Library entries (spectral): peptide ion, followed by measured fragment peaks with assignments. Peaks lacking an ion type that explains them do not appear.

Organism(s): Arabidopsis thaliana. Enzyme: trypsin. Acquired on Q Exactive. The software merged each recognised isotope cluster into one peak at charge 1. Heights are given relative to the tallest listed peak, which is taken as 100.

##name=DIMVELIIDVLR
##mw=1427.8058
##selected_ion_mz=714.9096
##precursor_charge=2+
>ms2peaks
> 175.118=9 <y1>
> 201.123=46 <a2>
> 229.118=42 <b2>
> 360.158=40 <b3>
> 387.271=7 <y3>
> 459.226=8 <b4>
> 502.298=10 <y4>
> 615.382=29 <y5>
> 728.466=43 <y6>
> 841.548=49 <y7>
> 970.593=100 <y8>
> 1069.662=44 <y9>
> 1200.698=19 <y10>
$$$$
Assignment confidence: 0.99

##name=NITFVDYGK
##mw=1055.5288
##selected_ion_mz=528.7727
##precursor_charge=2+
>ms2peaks
> 120.081=19 <imm(F)>
> 129.102=7 <y1-H2O>
> 136.076=21 <imm(Y)>
> 147.113=3 <y1>
> 187.108=5 <y2-NH3>
> 200.139=100 <a2>
> 204.134=3 <y2>
> 215.103=4 <internal VD>
> 221.128=4 <internal TF-CO>
> 228.134=3 <b2>
> 249.123=6 <internal TF>
> 367.197=34 <y3>
> 482.225=22 <y4>
> 581.289=8 <y5>
> 728.363=18 <y6>
> 829.407=100 <y7>
$$$$
Assignment confidence: 0.99

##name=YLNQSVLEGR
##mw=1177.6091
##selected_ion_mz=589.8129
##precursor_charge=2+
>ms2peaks
> 136.076=26 <imm(Y)>
> 175.119=4 <y1>
> 232.140=18 <y2>
> 243.108=13 <internal NQ>
> 249.159=39 <a2>
> 277.154=10 <b2>
> 361.181=5 <y3>
> 391.197=3 <b3>
> 474.267=18 <y4>
> 573.334=14 <y5>
> 660.365=88 <y6>
> 771.398=6 <y7-NH3>
> 788.425=26 <y7>
> 885.439=16 <y8-NH3>
> 902.468=100 <y8>
> 1015.550=6 <y9>
$$$$
Assignment confidence: 0.99

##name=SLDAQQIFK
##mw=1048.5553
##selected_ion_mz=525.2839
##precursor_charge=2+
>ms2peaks
> 120.081=3 <imm(F)>
> 129.102=3 <y1-H2O>
> 130.086=2 <y1-NH3>
> 147.113=7 <y1>
> 159.076=2 <internal DA-CO>
> 173.128=100 <a2>
> 187.071=1 <internal DA>
> 201.123=24 <b2>
> 229.118=1 <internal LD>
> 242.149=1 <internal QI>
> 257.125=1 <internal QQ>
> 294.181=10 <y2>
> 315.130=6 <internal DAQ>
> 316.150=9 <b3>
> 328.161=2 <internal AQQ>
> 370.209=2 <internal QQI>
> 407.265=7 <y3>
> 441.246=1 <internal AQQI>
> 443.189=20 <internal DAQQ>
> 517.312=2 <y4-H2O>
> 518.295=2 <y4-NH3>
> 535.323=4 <y4>
> 646.357=1 <y5-NH3>
> 663.381=7 <y5>
> 734.419=17 <y6>
> 831.437=1 <y7-H2O>
> 832.423=2 <y7-NH3>
> 849.446=97 <y7>
$$$$
Assignment confidence: 0.99